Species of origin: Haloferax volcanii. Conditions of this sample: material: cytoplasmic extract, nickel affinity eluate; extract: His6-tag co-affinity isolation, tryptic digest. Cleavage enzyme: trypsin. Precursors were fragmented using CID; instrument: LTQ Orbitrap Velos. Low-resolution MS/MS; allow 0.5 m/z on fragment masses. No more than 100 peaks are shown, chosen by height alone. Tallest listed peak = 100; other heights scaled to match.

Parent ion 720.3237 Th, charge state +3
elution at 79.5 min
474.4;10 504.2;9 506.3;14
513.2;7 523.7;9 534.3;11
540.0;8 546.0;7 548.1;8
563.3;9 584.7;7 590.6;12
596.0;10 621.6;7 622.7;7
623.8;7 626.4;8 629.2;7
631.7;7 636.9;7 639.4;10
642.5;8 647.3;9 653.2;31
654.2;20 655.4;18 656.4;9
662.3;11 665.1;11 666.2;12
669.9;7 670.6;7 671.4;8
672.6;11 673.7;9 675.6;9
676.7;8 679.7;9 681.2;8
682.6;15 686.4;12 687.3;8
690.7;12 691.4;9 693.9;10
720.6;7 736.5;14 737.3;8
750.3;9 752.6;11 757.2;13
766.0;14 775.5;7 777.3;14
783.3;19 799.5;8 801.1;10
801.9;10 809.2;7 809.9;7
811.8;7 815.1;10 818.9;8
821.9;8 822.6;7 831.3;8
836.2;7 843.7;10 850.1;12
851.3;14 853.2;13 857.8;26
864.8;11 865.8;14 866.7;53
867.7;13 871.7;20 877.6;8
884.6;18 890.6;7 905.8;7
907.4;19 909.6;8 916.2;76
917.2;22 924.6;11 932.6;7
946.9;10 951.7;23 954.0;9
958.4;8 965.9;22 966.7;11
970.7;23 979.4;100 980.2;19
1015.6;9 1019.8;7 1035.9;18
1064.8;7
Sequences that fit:
1) DNVVASHIDLDDEDM(+15.99)DRLA (secure, 99%)
Mass error: +0.4 ppm
Matched intensity: 31%
Cleavages seen: 12 of 18
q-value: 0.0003
Species: Haloferax volcanii
Observed mass: 2157.949 Da
Order not fixed by the main ion series: D1-N2, S6-D9, D12-E13, D16-R17
Identified fragments:
474.4 → y4
621.6 → y5
736.5 → y6
831.3 → y14(2+)
866.7 → y15(2+)
916.2 → y16(2+)
965.9 → y17(2+)
951.7 → b9
1064.8 → b10
590.6 → b11(2+)
843.7 → b15(2+)
979.4 → b17(2+)
653.2 → b17(3+)
1035.9 → b18(2+)
737.3 → y6 M+1